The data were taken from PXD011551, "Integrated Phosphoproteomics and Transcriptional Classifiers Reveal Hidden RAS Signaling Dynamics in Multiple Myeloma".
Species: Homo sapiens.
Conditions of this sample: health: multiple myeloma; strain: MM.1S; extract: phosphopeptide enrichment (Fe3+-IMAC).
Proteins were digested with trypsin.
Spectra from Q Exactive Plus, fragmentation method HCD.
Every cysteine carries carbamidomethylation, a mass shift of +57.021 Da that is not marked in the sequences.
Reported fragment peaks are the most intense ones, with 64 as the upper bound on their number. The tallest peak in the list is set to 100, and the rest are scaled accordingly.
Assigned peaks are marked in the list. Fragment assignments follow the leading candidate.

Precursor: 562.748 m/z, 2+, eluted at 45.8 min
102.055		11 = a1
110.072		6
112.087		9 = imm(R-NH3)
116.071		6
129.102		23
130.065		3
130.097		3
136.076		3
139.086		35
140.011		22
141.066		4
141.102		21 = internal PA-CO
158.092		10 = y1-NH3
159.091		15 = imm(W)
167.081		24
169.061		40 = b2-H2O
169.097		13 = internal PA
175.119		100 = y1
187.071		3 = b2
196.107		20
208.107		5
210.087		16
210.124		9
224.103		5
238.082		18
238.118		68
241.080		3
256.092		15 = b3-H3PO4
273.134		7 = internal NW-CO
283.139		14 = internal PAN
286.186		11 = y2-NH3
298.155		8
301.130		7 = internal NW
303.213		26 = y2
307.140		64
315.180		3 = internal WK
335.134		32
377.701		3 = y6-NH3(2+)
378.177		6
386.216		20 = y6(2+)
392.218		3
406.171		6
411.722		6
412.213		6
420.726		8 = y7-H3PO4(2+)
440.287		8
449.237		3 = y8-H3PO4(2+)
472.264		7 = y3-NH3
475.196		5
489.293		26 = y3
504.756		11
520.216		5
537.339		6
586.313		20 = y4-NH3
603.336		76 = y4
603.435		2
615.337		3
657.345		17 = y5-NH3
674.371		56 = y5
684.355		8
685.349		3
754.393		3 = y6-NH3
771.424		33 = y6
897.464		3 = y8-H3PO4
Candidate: EGS(+79.97)PANWKR
Confidence in the match: 0.99
Elemental formula: C45H70N15O17P
Calculated monoisotopic mass: 1123.4812 Da
Explained intensity: 56%
Bonds covered: 7 of 8
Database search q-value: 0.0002
Source protein: Actin-like protein 6A (ACTL6A, O96019)
Taxon: Homo sapiens
Observed mass: 1123.481 Da
Stretches of unproven order: E1-G2